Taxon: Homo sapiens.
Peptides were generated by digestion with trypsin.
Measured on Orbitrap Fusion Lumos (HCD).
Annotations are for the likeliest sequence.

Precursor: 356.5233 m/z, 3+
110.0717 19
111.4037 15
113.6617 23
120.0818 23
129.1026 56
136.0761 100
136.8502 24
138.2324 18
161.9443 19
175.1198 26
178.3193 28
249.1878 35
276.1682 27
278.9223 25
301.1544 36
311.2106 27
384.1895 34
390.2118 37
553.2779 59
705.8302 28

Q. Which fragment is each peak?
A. y1 at 175.12, y2 at 276.17, y3 at 390.21, y4 at 553.28, b3 at 301.15, b4-H2O at 384.19, immonium Y at 136.08

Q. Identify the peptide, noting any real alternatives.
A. KGDTIYNTR (firm, 99%)

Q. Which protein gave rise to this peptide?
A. Elongation factor G, mitochondrial (GFM1, Q96RP9), residues 380 to 388.

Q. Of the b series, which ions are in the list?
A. b3.

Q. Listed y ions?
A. y1, y2, y3 and y4.